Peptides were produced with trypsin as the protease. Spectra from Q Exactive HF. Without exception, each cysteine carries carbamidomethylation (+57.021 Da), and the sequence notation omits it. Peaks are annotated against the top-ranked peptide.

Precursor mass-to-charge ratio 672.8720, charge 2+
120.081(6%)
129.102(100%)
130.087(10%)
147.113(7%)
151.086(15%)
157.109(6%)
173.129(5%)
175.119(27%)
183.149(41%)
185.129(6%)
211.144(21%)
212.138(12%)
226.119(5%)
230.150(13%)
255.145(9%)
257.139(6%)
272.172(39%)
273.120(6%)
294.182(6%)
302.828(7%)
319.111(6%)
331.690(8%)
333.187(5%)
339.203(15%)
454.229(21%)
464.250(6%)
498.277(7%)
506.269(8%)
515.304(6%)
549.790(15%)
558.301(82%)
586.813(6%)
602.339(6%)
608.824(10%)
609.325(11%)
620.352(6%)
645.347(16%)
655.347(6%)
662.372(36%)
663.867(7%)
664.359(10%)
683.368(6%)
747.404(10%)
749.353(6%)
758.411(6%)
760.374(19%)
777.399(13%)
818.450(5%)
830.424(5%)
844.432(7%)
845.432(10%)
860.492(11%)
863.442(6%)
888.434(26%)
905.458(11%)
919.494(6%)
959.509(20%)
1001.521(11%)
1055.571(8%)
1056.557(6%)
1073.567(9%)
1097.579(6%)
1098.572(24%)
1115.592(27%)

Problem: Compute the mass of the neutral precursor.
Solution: It comes to 1343.729 Da, via (m/z − 1.00728) × 2.

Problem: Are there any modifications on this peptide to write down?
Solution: No, nothing to report.

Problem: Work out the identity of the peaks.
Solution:
175.119	y1
272.172	y2
515.304	y4
662.372	y5
331.690	y5(2+)
777.399	y6
905.458	y7
1115.592	y9
558.301	y9(2+)
608.824	y10(2+)
230.150	b2
683.368	b6
1073.567	b9
157.109	y1-18
255.145	y2-17
498.277	y4-17
645.347	y5-17
760.374	y6-17
888.434	y7-17
1001.521	y8-17
1097.579	y9-18
1098.572	y9-17
549.790	y9-17(2+)
212.138	b2-18
333.187	b6-18(2+)
1055.571	b9-18
663.867	p-18(2+)
664.359	p-17(2+)
183.149	internal-PL-28
211.144	internal-PL
339.203	internal-PLQ
454.229	internal-PLQD
120.081	immonium F
609.325	y10(2+) 13C

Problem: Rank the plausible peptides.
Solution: KTPLQDFSRPR
P(correct): 0.99